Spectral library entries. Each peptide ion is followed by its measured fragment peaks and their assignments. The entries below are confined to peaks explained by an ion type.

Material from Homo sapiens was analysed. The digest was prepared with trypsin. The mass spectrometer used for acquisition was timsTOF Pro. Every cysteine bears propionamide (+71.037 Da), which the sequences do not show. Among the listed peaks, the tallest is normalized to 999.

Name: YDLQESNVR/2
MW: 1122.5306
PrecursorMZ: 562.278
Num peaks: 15
279.101 112 b2
357.679 55 y6-H2O++
388.230 100 y3
414.716 72 y7-NH3++
458.240 43 y4-NH3
475.262 197 y4
586.298 56 y5-H2O
604.308 847 y5
649.284 50 b5
714.353 93 y6-H2O
715.342 417 y6-NH3
732.363 999 y6
828.417 82 y7-NH3
845.449 624 y7
960.473 392 y8
Estimated confidence: very strong, 99%

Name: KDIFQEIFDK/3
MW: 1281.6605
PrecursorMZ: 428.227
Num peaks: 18
226.120 133 b2-H2O
244.129 108 b2
357.213 999 b3
381.197 138 b6++
391.196 105 y3-H2O
409.208 683 y3
486.278 154 b4-H2O
504.244 98 internal DIFQ
504.280 453 b4
522.294 441 y4
615.314 236 b5-NH3
632.342 159 b5
633.321 119 y5-H2O
634.307 128 y5-NH3
651.335 807 y5
744.349 447 b6-NH3
761.388 530 b6
762.360 120 y6-NH3
Estimated confidence: very strong, 99%